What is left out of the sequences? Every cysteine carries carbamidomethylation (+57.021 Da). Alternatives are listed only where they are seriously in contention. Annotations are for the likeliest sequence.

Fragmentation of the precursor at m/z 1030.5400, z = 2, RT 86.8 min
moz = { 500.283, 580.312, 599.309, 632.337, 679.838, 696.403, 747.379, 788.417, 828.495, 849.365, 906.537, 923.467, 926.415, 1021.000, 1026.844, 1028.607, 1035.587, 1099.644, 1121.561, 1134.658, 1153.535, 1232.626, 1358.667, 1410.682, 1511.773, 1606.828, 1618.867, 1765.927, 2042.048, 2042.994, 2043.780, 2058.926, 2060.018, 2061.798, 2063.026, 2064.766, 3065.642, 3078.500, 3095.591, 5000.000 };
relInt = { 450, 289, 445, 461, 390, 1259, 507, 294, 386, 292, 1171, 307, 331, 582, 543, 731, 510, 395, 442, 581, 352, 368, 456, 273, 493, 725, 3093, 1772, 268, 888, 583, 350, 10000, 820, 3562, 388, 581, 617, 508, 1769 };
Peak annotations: 500.283 -> y(5), 696.403 -> y(7) +PV, 906.537 -> y(9) +PI, 1035.587 -> y(10) +E, 1134.658 -> y(11) +V, 1618.867 -> y(15), 1765.927 -> y(16) +F, 926.415 -> b(7)
Sequence: FFFPNCIVEPIPVGQPAK (confidence 0.90)
Elemental formula: C99H146N22O24S
Intensity explained: 24%
Bonds covered: 7 of 17
Neutral mass: 2059.065 Da
Order not fixed by the main ion series: P4-I7, P10-I11, P12-V13, G14-K18

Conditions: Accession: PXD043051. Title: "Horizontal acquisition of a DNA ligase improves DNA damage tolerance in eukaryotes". In terms of species, the sample is from Adineta vaga. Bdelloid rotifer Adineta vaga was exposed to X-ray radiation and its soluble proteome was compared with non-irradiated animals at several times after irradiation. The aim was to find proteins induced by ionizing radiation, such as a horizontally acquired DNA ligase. Sample details: material: whole animal soluble protein extract. The digesting enzyme was trypsin. MS/MS acquired on timsTOF Pro.